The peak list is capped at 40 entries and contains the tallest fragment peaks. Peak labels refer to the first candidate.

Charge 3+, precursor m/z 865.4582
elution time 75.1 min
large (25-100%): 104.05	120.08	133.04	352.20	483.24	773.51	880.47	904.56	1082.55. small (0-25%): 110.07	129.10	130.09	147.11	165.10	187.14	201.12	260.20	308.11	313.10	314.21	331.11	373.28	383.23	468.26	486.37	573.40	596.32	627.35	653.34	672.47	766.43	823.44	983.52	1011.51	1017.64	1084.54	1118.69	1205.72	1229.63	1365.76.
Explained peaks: y1 +K = 147.11 | y2 +L = 260.20 | y3 +L = 373.28 | y3++ = 187.14 | y4 +L = 486.37 | y5 +S = 573.40 | y6 +V = 672.47 | y7 +T = 773.51 | y8 +M = 904.56 | y9 +L = 1017.64 | y10 +T = 1118.69 | y11 +S = 1205.72 | y12 +C[+57.0215] = 1365.76 | b3 +TLH = 352.20 | b4 +M = 483.24 | b5 +I = 596.32 | b6 +G = 653.34 | b7 +L = 766.43 | b8 +G = 823.44 | b9 +G = 880.47 | b10 +M = 1011.51 | b11 +A = 1082.55 | y1-H2O = 129.10 | y1-NH3 = 130.09 | a10 = 983.52 | internal TV = 201.12 | internal FC[+57.0215] = 308.11 | internal SLL = 314.21 | Imm-M = 104.05 | Imm-H = 110.07 | Imm-F = 120.08 | Imm-C(cam) = 133.04
Leading candidate: TLHMIGLGGMAFC[+57.0215]STLMTVSLLLK (99%)
PTMs: carbamidomethylation on C13
Elemental formula: C115H196N28O31S4
Monoisotopic mass: 2593.3504 Da
Precursor mass error: +0.9 ppm
Backbone bonds with an ion: 21 of 23
Order taken from the database: T1-H3

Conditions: This sample is of Homo sapiens origin. Protease used: trypsin. Fragmentation mode: HCD.